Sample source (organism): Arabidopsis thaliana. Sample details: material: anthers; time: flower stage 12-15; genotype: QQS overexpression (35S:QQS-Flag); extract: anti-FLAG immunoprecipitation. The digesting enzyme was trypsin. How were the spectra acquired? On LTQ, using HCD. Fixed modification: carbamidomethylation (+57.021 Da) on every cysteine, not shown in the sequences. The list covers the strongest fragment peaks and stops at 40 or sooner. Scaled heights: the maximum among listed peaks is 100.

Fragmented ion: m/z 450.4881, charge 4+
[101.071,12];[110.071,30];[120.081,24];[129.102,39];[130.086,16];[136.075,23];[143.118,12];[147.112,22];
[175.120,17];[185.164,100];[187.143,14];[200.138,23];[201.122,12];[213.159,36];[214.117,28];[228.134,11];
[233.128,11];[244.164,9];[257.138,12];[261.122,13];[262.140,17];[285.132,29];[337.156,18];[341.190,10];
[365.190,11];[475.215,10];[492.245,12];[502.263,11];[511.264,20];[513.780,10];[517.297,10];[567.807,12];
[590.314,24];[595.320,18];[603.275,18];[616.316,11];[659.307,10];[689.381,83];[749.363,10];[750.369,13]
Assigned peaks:
  101.071 Imm-Q
  110.071 Imm-H
  129.102 y1-H2O
  130.086 y1-NH3
  136.075 Imm-Y
  147.112 y1
  233.128 a2
  261.122 b2
  262.140 y2
  475.215 b4
  513.780 y9++
  590.314 y11-NH3++
  595.320 y5
  603.275 b5
Match: PYVDQVATTTKPHVDK
Estimated confidence: 90%
Modified residues: none | Chemical formula: C80H127N21O26 | Error: -1.6 ppm | Share of listed intensity explained: 32%